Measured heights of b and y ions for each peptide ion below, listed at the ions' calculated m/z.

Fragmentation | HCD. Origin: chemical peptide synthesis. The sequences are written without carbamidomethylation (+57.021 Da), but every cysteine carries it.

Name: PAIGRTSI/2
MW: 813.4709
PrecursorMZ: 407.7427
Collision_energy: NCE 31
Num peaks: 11
132.102 2 y1
169.097 31 b2
219.134 1 y2
282.181 1 b3
320.182 2 y3
342.195 1 b7²⁺
476.283 3 y4
533.304 44 y5
646.388 75 y6
683.383 2 b7
717.425 100 y7

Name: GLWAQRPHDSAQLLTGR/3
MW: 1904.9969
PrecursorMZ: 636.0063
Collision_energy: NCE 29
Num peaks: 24
171.113 11 b2
175.119 11 y1
333.188 11 y3
357.192 18 b3
428.229 7 b4
446.272 14 y4
473.754 7 b8²⁺
531.267 7 b9²⁺
559.356 14 y5
574.783 7 b10²⁺
597.815 7 y11²⁺
610.302 7 b11²⁺
674.331 11 b12²⁺
675.865 14 y12²⁺
687.415 14 y6
712.389 7 b6
730.873 11 b13²⁺
739.895 43 y13²⁺
758.452 7 y7
775.413 100 y14²⁺
845.484 18 y8
868.453 86 y15²⁺
946.501 7 b8
960.511 7 y9

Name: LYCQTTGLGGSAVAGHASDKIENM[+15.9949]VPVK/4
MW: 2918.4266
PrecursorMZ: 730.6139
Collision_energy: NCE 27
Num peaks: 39
147.113 10 y1
277.155 52 b2
343.234 24 y3
437.185 45 b3
473.257 3 y8²⁺
495.257 10 y13³⁺
514.264 7 y14³⁺
537.305 3 y9²⁺
537.943 7 y15³⁺
565.244 14 b4
570.966 10 y16³⁺
594.645 10 y17³⁺
623.656 7 y18³⁺
642.663 14 y19³⁺
661.670 48 y20³⁺
666.292 10 b5
673.853 10 y12²⁺
699.365 28 y21³⁺
703.381 10 y6
718.372 55 y22³⁺
742.382 10 y13²⁺
752.055 55 y23³⁺
767.339 3 b6
770.893 41 y14²⁺
785.737 45 y24³⁺
806.412 66 y15²⁺
828.423 24 y25³⁺
832.423 14 y7
855.946 41 y16²⁺
881.767 48 y26³⁺
891.464 28 y17²⁺
934.980 17 y18²⁺
937.445 7 b8
963.491 28 y19²⁺
992.002 100 y20²⁺
1048.544 10 y21²⁺
1077.055 24 y22²⁺
1127.578 17 y23²⁺
1178.102 14 y24²⁺

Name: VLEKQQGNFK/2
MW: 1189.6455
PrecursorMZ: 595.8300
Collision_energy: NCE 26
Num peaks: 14
147.113 25 y1
213.160 58 b2
294.181 8 y2
342.202 8 b3
425.233 17 y7²⁺
465.246 17 y4
489.754 67 y8²⁺
546.296 83 y9²⁺
593.304 25 y5
598.356 8 b5
721.363 50 y6
849.458 42 y7
897.479 8 b8
978.500 100 y8

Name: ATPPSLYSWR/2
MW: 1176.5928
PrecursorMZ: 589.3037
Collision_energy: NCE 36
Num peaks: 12
173.092 6 b2
175.119 8 y1
270.145 2 b3
361.198 2 y2
448.230 9 y3
454.735 40 y7²⁺
503.261 69 y8²⁺
611.294 21 y4
724.378 19 y5
811.410 47 y6
908.462 100 y7
1005.515 24 y8

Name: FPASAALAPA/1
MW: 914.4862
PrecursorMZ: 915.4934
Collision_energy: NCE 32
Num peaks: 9
187.108 34 y2
245.128 21 b2
258.145 9 y3
316.166 30 b3
403.198 16 b4
474.235 30 b5
545.272 100 b6
658.356 54 b7
729.393 32 b8

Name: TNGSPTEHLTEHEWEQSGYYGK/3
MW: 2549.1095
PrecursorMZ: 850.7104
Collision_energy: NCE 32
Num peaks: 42
147.113 23 y1
204.134 79 y2
216.098 100 b2
273.119 63 b3
360.151 18 b4
367.198 85 y3
466.211 4 y8²⁺
530.261 18 y4
587.282 32 y5
652.797 8 b12²⁺
674.314 45 y6
687.294 2 b7
692.302 17 y11²⁺
717.318 11 b13²⁺
756.823 3 y12²⁺
802.373 30 y7
807.347 13 y13²⁺
810.358 4 b14²⁺
824.353 8 b8
863.889 10 y14²⁺
874.879 10 b15²⁺
931.416 34 y8
932.418 43 y15²⁺
937.437 6 b9
938.908 3 b16²⁺
996.940 8 y16²⁺
1010.935 5 b18²⁺
1047.464 14 y17²⁺
1092.467 3 b19²⁺
1095.990 64 y18²⁺
1117.495 49 y9
1139.506 8 y19²⁺
1167.528 5 b11
1168.017 19 y20²⁺
1246.537 26 y10
1304.587 3 b12
1383.596 16 y11
1433.629 2 b13
1512.639 7 y12
1613.687 15 y13
1726.771 6 y14
1863.830 3 y15